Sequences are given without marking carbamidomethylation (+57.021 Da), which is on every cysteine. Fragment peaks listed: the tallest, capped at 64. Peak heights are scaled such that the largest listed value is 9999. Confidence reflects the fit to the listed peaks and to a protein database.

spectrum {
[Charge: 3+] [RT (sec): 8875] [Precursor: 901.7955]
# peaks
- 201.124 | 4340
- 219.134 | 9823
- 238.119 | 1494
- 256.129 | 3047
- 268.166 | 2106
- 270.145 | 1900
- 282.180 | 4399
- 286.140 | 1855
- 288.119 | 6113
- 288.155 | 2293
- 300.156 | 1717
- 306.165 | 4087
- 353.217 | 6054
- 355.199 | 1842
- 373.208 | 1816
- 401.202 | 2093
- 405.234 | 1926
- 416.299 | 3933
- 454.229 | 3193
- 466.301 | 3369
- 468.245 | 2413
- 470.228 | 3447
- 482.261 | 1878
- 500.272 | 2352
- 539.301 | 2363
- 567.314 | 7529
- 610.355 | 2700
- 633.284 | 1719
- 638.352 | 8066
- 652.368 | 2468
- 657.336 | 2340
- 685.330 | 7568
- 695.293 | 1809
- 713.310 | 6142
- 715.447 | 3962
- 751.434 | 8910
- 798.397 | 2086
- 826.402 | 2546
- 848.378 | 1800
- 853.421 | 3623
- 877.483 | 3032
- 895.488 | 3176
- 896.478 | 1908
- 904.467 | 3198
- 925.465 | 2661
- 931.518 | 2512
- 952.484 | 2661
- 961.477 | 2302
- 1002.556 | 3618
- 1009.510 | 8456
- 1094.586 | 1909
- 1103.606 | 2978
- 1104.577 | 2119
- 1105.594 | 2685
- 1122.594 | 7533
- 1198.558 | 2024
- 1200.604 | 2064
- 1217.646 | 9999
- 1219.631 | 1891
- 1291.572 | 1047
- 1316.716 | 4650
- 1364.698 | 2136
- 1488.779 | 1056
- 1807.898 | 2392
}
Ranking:
1. VGEPAIAIGSPLGSDYANSVTEGIVSSL: good
Formula: C118H191N29O43; Precursor mass error: -0.1 ppm; Intensity explained: 43%; Bonds covered: 10 of 27; From protein: Trypsin-like peptidase domain-containing protein (IGS65_007600, A0AAX1K1I7); Position in protein: 182-209; Protein's organism: Streptococcus mutans; Termini: one end was not made by the enzyme; Order taken from the database: V1-E3, P4-A5, G9-S10, P11-D15, Y16-I24, S27-L28
Peaks accounted for: 219.13 y2 +SL, 306.17 y3 +S, 405.23 y4 +V, 286.14 b3 +VGE, 454.23 b5 +PA, 567.31 b6 +I, 638.35 b7 +A, 751.43 b8 +I, 895.49 b10 +GS, 1364.70 b15, 201.12 y2-H2O, 288.16 y3-H2O, 877.48 b10-H2O, 610.36 a7, 268.17 int PLG, 282.18 int PAI, 288.12 int TEG, 300.16 int EGI, 353.22 int PAIA, 355.20 int IGSP, 401.20 int TEGI, 466.30 int PAIAI, 470.23 int PLGSD, 633.28 int PLGSDY

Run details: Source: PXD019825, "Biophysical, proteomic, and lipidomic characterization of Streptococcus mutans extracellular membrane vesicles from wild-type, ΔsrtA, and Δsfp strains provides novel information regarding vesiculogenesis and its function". This sample is of Streptococcus mutans serotype C origin. The sample: material: cytoplasmic membrane; medium: Terleckyj defined medium; genotype: sfp deletion. The digesting enzyme was trypsin. Measured on Q Exactive HF.